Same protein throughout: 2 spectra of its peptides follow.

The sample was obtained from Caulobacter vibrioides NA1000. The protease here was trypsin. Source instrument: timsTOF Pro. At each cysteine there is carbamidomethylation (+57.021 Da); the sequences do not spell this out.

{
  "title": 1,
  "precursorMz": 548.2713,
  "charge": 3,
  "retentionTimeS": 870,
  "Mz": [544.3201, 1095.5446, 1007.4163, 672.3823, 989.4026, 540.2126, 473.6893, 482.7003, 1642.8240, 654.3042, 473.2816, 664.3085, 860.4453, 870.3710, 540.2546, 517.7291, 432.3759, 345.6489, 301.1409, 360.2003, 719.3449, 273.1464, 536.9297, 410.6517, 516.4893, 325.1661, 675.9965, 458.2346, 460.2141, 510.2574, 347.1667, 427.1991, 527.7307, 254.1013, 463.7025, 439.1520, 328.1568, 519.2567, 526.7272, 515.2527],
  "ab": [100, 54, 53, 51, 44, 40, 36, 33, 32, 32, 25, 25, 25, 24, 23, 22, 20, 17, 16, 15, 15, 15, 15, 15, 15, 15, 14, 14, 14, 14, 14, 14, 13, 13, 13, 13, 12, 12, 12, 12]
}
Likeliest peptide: M(+15.99)QHQIESTQAIGQR
Reliability: high, 99%
Fragment ions: 360.2003 y3, 473.2816 y4, 544.3201 y5, 654.3042 b5, 672.3823 y6, 719.3449 b6-CH4SO, 860.4453 y8, 870.3710 b7

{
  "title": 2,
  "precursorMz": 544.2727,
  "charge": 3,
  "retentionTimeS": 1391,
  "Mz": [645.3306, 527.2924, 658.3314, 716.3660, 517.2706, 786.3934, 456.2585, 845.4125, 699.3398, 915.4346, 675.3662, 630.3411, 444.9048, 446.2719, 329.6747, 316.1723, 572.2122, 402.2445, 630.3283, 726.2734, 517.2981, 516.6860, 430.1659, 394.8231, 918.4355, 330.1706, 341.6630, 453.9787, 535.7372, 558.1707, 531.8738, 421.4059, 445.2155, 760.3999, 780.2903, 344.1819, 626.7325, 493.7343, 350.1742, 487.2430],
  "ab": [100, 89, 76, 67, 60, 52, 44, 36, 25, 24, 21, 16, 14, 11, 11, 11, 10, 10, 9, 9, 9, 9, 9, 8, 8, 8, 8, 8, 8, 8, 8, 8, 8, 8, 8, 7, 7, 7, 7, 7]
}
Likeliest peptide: ARLDAMQEAQDQVR
Reliability: high, 99%
Fragment ions: 329.6747 b6^2, 350.1742 y6-NH3^2, 402.2445 y3, 456.2585 b4, 487.2430 y8^2, 493.7343 b9^2, 517.2706 y4, 527.2924 b5, 630.3411 a6, 645.3306 y5, 658.3314 b6, 699.3398 y6-NH3, 716.3660 y6, 786.3934 b7, 845.4125 y7, 915.4346 b8

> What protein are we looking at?
Intermediate filament-like cell shape determinant creS (creS, A0A0H3CD98).

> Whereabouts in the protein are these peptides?
MQHQIESTQAIGQR (28-41), ARLDAMQEAQDQVR (390-403).

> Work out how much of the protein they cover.
They cover 6% of the protein, 28 of its 457 residues.